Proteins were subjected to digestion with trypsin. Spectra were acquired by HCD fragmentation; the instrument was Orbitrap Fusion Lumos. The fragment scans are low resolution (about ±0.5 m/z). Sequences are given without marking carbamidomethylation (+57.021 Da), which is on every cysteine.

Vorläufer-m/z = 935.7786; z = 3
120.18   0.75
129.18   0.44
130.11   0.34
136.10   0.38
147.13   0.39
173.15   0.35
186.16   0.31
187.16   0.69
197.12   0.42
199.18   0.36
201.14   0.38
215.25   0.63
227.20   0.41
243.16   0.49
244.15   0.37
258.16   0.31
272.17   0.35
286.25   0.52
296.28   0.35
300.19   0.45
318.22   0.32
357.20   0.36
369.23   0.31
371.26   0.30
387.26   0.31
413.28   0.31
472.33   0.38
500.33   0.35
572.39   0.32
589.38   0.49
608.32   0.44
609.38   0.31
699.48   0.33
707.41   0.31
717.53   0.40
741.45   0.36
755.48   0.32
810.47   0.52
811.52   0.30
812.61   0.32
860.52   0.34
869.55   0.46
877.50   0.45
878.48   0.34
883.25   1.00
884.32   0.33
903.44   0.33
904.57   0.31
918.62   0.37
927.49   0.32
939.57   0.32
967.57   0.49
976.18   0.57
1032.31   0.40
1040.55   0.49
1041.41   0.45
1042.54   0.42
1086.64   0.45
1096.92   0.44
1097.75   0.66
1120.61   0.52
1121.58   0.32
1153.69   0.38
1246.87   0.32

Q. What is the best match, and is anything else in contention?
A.
  LTVGEIIENVEDEDEGWCKGTLNGK [confident]

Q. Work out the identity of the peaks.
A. 129.18 = y1-H2O; 147.13 = y1; 187.16 = a2; 215.25 = b2; 286.25 = a3; 300.19 = y3-H2O; 318.22 = y3; 371.26 = b4; 413.28 = y4-H2O; 500.33 = b5; 589.38 = y6; 717.53 = y7; 812.61 = y21+++; 869.55 = y15++; 877.50 = y8; 976.18 = y17++; 1040.55 = y18++; 1096.92 = y19++; 1120.61 = y10; 1121.58 = y10 isotope; 1153.69 = y20++; 1246.87 = y22++

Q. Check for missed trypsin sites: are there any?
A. Count: 1. Location: after K19.

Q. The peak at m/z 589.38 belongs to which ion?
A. m/z 589.38 corresponds to y6, i.e. the last 6 residues (GTLNGK), charge 1+.

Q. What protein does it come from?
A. SH3 domain-containing protein (A0A913WQF3), residues 21 to 45.

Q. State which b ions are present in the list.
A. b2, b4 and b5.